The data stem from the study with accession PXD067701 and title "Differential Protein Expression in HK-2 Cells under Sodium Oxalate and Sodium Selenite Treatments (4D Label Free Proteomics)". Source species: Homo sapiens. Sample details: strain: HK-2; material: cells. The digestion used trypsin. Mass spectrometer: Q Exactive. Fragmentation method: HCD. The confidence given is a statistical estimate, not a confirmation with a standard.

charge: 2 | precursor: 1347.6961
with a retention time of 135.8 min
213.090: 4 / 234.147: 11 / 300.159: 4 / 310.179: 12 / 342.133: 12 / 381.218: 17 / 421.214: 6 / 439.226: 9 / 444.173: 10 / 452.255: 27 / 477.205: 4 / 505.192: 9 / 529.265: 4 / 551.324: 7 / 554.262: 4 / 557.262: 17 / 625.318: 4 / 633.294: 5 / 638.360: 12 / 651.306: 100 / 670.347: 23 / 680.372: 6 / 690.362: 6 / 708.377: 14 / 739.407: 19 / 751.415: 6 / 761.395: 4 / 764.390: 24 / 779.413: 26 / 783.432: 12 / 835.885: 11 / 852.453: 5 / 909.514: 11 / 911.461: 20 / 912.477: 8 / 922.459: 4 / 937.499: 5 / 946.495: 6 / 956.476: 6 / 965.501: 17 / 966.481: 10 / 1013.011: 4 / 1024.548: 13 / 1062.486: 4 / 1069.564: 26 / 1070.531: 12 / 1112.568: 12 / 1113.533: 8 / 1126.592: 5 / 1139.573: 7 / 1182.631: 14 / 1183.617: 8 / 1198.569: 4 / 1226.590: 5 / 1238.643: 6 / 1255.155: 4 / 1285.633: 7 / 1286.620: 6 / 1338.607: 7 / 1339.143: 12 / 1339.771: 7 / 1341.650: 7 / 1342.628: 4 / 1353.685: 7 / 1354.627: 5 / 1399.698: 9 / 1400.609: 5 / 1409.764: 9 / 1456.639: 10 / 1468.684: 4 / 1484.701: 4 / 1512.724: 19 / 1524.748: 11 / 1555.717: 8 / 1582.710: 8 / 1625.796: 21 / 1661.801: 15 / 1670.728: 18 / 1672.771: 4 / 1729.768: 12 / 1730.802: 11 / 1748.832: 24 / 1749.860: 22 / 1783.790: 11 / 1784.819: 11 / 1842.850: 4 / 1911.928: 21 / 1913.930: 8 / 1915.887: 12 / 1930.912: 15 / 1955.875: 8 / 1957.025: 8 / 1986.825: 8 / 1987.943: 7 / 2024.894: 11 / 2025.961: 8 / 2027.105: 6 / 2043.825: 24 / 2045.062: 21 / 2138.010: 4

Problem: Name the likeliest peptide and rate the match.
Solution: ADQELLLYSHDNIIC[Carbamidomethyl]GITSVAFSK - 99%

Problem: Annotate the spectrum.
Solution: 234.147: y2, 381.218: y3, 444.173: b4, 452.255: y4, 529.265: a5, 551.324: y5, 557.262: b5, 638.360: y6, 670.347: b6, 739.407: y7, 783.432: b7, 909.514: y9, 946.495: b8, 956.476: y17++, 1013.011: y18++, 1069.564: y19++, 1113.533: b20-NH3++, 1182.631: y11, 1285.633: b11, 1409.764: y13, 1512.724: b13, 1911.928: y17

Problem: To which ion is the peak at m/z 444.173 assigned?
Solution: You are looking at b4 at m/z 444.173, which corresponds to the first 4 residues (ADQE), charge 1+.